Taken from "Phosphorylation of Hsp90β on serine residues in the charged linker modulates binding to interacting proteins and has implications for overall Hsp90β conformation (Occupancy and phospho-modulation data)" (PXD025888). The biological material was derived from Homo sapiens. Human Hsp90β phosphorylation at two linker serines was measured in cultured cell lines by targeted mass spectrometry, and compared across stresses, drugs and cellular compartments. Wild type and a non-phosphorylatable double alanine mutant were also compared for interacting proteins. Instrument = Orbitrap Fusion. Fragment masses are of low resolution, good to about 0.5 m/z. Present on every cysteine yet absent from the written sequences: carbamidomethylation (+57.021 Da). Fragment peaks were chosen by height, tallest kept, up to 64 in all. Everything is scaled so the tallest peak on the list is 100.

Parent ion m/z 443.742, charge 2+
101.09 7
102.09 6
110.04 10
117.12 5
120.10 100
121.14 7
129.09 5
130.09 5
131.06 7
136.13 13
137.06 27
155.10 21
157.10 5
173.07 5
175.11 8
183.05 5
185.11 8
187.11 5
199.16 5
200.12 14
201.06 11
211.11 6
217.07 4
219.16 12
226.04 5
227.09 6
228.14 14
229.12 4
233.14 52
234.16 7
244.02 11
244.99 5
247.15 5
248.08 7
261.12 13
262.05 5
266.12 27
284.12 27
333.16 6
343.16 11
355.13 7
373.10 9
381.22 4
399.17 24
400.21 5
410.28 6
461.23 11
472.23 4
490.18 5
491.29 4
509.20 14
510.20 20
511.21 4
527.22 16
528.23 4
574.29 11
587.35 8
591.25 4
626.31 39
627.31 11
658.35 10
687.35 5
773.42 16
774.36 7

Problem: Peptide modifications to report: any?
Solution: Yes, list a heavy SILAC label on K7.

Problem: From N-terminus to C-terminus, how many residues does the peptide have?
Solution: Number of residues: 7.

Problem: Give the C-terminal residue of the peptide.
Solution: Lysine [K].

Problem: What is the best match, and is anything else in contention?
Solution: LFVQDEK(+8.01) - confident

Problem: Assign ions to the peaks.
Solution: 120.10 [imm F], 233.14 [a(2)], 626.31 [y(5)], 284.12 [y(2)], 266.12 [y(2)-H2O], 137.06 [y(1)-H2O], 399.17 [y(3)], 155.10 [y(1)], 510.20 [y(4)-NH3], 773.42 [y(6)], 527.22 [y(4)], 509.20 [y(4)-H2O], 261.12 [b(2)], 627.31 [y(5) 13C], 774.36 [y(6) 13C], 400.21 [y(3) 13C], 511.21 [y(4)-NH3 13C], 381.22 [y(3)-H2O], 528.23 [y(4) 13C]

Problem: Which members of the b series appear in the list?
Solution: b2.

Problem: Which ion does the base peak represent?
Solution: The peak at m/z 120.10 is imm F: the immonium ion of phenylalanine.

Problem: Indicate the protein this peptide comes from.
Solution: Dipeptidyl peptidase 3 (DPP3, Q9NY33), residues 460 to 466.

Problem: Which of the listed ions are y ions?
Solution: y1, y2, y3, y4, y5 and y6.